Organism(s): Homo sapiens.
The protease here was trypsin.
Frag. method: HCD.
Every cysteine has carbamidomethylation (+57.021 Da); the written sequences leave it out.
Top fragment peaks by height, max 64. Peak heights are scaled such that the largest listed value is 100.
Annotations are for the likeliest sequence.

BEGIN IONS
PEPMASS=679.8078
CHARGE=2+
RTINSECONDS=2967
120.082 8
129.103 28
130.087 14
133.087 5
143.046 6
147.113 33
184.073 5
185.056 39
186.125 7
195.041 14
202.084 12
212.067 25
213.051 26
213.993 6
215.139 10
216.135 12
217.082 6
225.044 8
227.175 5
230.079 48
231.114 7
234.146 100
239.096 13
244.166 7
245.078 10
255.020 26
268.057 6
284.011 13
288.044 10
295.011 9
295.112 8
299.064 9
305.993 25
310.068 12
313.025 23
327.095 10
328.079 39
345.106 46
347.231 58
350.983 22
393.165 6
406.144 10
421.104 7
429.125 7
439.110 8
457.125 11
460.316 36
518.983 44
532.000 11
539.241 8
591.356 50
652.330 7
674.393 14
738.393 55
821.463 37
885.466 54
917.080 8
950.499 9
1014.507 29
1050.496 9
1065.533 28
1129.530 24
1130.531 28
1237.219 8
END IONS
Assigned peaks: y1 +K = 147.113 | y2 +S = 234.146 | y3 +L = 347.231 | y4 +L = 460.316 | y5 +M = 591.356 | y6 +M(+15.99) = 738.393 | y7 +F = 885.466 | y8 +E = 1014.507 | y9 +D = 1129.530 | b2 +DN = 230.079 | b3 +D = 345.106 | y1-H2O = 129.103 | y1-NH3 = 130.087 | y2-H2O = 216.135 | y6-CH4SO = 674.393 | y7-CH4SO = 821.463 | y9-CH4SO = 1065.533 | b2-H2O = 212.067 | b2-NH3 = 213.051 | b3-H2O = 327.095 | b3-NH3 = 328.079 | b4-NH3 = 457.125 | a2 = 202.084 | int DE-CO = 217.082 | int LL = 227.175 | int DE = 245.078 | int FM(+15.99) = 295.112 | int FM(+15.99)ML = 539.241 | imm(F) = 120.082 | y9 isotope = 1130.531
Sequence: DNDEFM(+15.99)MLLSK
Assignment confidence: 95%
Close rivals: none
Modified residues: oxidation on M6; Chemical formula: C57H91N13O21S2; Calculated monoisotopic mass: 1357.5894 Da; Bond coverage: 9 of 10; Protein: Centromere protein R (ITGB3BP, Q13352); Observed mass: 1357.601 Da; Residues the ladder does not order: D1-N2